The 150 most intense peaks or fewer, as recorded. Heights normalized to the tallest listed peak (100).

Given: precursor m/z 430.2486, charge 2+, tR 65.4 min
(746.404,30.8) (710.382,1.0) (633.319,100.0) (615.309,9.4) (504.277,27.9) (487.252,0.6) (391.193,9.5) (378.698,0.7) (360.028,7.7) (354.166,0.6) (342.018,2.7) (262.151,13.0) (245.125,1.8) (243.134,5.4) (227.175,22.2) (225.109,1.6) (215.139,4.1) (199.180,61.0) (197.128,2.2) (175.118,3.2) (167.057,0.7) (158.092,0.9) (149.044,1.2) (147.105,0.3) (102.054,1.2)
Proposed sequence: LLELESR
P(correct): 99%
Formula: C37H66N10O13; Calculated monoisotopic mass: 858.4811 Da; Mass error: +1.8 ppm; Backbone bonds with an ion: 6 of 6; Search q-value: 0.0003
Ion assignments:
* 175.118 = y1
* 262.151 = y2
* 391.193 = y3
* 504.277 = y4
* 633.319 = y5
* 746.404 = y6
* 227.175 = b2
* 158.092 = y1-NH3
* 245.125 = y2-NH3
* 487.252 = y4-NH3
* 615.309 = y5-H2O
* 199.180 = a2
* 215.139 = internal LE-CO
* 243.134 = internal LE
* 102.054 = immonium E

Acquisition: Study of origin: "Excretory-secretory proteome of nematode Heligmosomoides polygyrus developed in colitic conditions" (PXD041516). The sample material stems from Heligmosomoides polygyrus bakeri. Peptides were produced with trypsin as the protease. Spectra were acquired on LTQ Orbitrap Elite.